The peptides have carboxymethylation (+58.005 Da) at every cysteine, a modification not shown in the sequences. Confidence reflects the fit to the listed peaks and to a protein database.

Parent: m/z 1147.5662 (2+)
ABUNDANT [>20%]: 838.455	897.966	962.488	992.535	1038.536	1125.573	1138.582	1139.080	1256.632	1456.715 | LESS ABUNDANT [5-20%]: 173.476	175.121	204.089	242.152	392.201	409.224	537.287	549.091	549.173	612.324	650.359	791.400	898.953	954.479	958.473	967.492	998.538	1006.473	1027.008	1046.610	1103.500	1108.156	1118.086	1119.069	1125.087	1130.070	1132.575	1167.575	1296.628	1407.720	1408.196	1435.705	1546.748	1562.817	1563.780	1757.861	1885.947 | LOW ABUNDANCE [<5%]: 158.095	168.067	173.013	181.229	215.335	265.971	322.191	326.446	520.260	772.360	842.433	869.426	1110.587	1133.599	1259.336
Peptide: LQEETLQREEAESTLQSFR - 0.99
Mods: none
Monoisotopic mass: 2293.1186 Da
Explained intensity: 65%
Bonds covered: 15 of 18
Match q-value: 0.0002
Neutral mass: 2293.118 Da
Order not shown by the fragments: L1-Q2, T5-Q7
Fragment annotation: {"1139.080": "precursor-NH3++", "1138.582": "precursor-H2O++", "897.966": "y15++", "962.488": "y16++", "838.455": "y7+", "1456.715": "b12+", "1038.536": "y9+", "1256.632": "b10+", "175.121": "y1+", "1296.628": "y11+", "1563.780": "y13-NH3+", "1167.575": "y10+", "1435.705": "y12-NH3+", "1757.861": "b15+", "998.538": "b8+", "967.492": "y8+", "650.359": "y5+", "409.224": "y3+", "537.287": "y4+", "242.152": "b2+", "392.201": "y3-NH3+", "1027.008": "y17++", "1885.947": "b16+", "520.260": "y4-NH3+", "772.360": "b13++", "158.095": "y1-NH3+", "842.433": "b7+", "322.191": "y2+"}

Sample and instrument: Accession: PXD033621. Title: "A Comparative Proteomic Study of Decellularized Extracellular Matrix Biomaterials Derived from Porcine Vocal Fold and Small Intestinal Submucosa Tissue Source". Source species: Sus scrofa. The study compares the proteomes of decellularized extracellular matrix (dECM) biomaterials from two porcine tissue sources. Native vocal fold tissue, vocal fold dECM, and a commercial small intestinal submucosa dECM were each analysed in six runs. Digestion: trypsin. Source instrument: Orbitrap Fusion.